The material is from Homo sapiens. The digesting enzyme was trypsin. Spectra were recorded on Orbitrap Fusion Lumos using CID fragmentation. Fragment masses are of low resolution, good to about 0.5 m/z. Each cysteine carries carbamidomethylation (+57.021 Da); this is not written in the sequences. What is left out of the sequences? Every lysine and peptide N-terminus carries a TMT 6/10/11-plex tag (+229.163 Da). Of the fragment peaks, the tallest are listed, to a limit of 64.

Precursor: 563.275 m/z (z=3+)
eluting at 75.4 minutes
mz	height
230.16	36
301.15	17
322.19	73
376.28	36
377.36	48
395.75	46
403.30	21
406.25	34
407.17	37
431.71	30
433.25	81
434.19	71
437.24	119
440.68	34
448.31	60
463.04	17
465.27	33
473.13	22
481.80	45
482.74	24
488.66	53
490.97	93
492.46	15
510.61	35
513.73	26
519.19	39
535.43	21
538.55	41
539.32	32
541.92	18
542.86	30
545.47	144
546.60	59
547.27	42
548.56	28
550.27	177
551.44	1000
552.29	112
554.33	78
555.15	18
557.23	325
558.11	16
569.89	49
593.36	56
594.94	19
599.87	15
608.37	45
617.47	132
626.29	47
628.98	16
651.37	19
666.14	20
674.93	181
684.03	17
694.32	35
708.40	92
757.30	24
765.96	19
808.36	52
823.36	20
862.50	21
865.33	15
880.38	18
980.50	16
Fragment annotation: 322.19 is y2, 433.25 is b6++, 437.24 is y3, 440.68 is y8++, 490.97 is b7++, 550.27 is y4, 557.23 is precursor-H2O+++, 569.89 is b9++, 593.36 is b3, 617.47 is b10-H2O++, 626.29 is b10++, 651.37 is y5, 674.93 is b11-H2O++, 694.32 is b4, 708.40 is y6, 808.36 is b5, 823.36 is y7, 880.38 is y8, 980.50 is b7
Peptide call: TFDTNGDGTIDFR (high, 99%)
Modifications: only the fixed ones | Bond coverage: 9 of 12 | Precursor neutral mass: 1686.803 Da | Order not shown by the fragments: T1-D3, F12-R13